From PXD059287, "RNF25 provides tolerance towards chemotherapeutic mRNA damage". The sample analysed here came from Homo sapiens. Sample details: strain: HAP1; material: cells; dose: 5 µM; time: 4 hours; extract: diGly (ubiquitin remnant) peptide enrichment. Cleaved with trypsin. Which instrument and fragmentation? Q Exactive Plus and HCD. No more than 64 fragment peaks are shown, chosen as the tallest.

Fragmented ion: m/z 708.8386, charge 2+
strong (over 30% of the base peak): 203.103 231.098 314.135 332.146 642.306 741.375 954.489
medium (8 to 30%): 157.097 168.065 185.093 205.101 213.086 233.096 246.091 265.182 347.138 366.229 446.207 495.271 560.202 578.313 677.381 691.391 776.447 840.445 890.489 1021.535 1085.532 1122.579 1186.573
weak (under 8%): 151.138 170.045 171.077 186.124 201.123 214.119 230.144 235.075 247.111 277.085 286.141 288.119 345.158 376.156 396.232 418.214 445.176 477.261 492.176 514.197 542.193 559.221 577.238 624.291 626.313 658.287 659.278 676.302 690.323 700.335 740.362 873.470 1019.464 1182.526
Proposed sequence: TETMNVVM(+15.99)ETNK(+4.03) (confident, 99%)
Formula: C56H93[2H]4N15O23S2
Mass error: +3.7 ppm
Explained intensity: 84%
Bonds covered: 10 of 11
Protein: Nucleoprotein TPR (TPR, P12270)
Position in protein: 1266-1277
Assignments: 231.10: b2, 203.10: a2, 741.38: y6, 332.15: b3, 954.49: y8, 642.31: y5, 314.14: b3-H2O, 677.38: y6-CH4SO, 1186.57: y10, 890.49: y8-CH4SO, 205.10: int TM-CO, 840.45: y7, 1122.58: y10-CH4SO, 1085.53: y9, 366.23: y3, 495.27: y4, 578.31: y5-CH4SO, 1021.54: y9-CH4SO, 347.14: int TMN, 265.18: y2, 233.10: int TM, 776.45: y7-CH4SO, 560.20: b5-NH3, 213.09: b2-H2O, 246.09: int MN, 446.21: int TMNV, 214.12: int NV, 186.12: int NV-CO, 151.14: y1, 658.29: b6-H2O, 676.30: b6, 376.16: int VM(+15.99)E, 445.18: b4-H2O, 659.28: b6-NH3, 477.26: y4-H2O, 559.22: b5-H2O, 277.09: int M(+15.99)E, 624.29: y5-H2O, 345.16: int MNV, 492.18: int M(+15.99)ETN, 247.11: int VM(+15.99)